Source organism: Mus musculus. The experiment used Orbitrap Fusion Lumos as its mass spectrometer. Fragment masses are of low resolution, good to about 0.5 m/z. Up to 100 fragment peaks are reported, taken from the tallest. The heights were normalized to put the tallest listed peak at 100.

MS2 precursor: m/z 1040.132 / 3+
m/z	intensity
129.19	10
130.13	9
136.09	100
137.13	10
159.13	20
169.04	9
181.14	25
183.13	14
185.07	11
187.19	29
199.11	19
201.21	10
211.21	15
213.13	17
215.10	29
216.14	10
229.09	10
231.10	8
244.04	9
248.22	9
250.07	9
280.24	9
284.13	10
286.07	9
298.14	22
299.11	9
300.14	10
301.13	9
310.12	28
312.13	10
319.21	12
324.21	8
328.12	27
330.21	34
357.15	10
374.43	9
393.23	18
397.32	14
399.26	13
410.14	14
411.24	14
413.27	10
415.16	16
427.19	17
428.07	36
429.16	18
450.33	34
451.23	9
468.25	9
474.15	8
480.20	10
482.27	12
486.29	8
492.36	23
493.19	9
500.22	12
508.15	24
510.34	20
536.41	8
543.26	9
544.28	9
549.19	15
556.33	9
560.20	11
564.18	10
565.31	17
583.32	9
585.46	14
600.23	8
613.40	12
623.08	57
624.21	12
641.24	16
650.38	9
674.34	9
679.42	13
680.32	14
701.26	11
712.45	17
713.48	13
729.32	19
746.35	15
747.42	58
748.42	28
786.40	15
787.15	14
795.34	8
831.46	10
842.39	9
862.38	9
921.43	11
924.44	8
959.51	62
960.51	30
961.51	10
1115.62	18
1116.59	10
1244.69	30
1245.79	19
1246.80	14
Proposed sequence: WNS[Phospho]NDFIDAFASPTEVEGVPDPTVMATK - weak; or WNSNDFIDAFAS[Phospho]PTEVEGVPDPTVMATK - very weak; or WNSNDFIDAFASPT[Phospho]EVEGVPDPTVMATK - very weak
Source protein: Membrane-associated phosphatidylinositol transfer protein 1 (Pitpnm1, O35954)
Location: 371-398
Observed mass: 3117.374 Da
Marked peaks (first sequence):
248.22 → y_2
319.21 → y_3
450.33 → y_4
650.38 → y_6
747.42 → y_7
862.38 → y_8
959.51 → y_9
1115.62 → y_11
1244.69 → y_12
623.08 → y_12^2+
468.25 → b_3
129.19 → y_1-18
284.13 → b_2-17
564.18 → b_4-18
746.35 → b_6-98
159.13 → immonium W
451.23 → y_4 isotope
748.42 → y_7 isotope
960.51 → y_9 isotope
1116.59 → y_11 isotope
1245.79 → y_12 isotope